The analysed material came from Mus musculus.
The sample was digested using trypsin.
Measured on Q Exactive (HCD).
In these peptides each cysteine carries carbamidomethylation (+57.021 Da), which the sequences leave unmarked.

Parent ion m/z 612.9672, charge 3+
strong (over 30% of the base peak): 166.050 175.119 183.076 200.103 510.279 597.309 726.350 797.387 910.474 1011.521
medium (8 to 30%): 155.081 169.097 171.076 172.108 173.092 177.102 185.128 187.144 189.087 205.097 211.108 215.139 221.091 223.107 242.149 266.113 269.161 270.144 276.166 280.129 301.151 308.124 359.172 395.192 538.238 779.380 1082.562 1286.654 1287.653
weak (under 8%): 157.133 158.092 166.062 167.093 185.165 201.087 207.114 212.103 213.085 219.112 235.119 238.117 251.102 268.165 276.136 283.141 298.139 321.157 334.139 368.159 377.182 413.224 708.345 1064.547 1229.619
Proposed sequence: AQTSYGFATLAESPHTR (confident, 99%)
Modifications: none
Mass error: -0.2 ppm
Share of listed intensity explained: 79%
Taxon: Mus musculus
Order not shown by the fragments: A1-Q2, S4-Y5
Identified fragments: 155.081 [internal AT-H2O], 157.133 [internal LA-CO], 158.092 [y1-NH3+], 171.076 [internal TS-H2O], 172.108 [a2+], 173.092 [internal AT], 175.119 [y1+], 177.102 [internal GF-CO], 183.076 [b2-NH3+], 185.128 [internal LA], 187.144 [internal TL-CO], 189.087 [internal TS], 200.103 [b2+], 201.087 [internal AE], 205.097 [internal GF], 207.114 [y3++], 215.139 [internal TL], 219.112 [internal FA], 221.091 [internal YG], 223.107 [internal SY-CO], 235.119 [internal PH], 251.102 [internal SY], 276.136 [internal GFA], 276.166 [y2+], 283.141 [b3-H2O+], 301.151 [b3+], 308.124 [internal SYG], 368.159 [internal YGF], 377.182 [internal GFAT], 413.224 [y3+], 510.279 [y4+], 597.309 [y5+], 708.345 [y6-H2O+], 726.350 [y6+], 779.380 [y7-H2O+], 797.387 [y7+], 910.474 [y8+], 1011.521 [y9+], 1064.547 [y10-H2O+], 1082.562 [y10+], 1229.619 [y11+], 1286.654 [y12+], 1287.653 [y12+ M+1]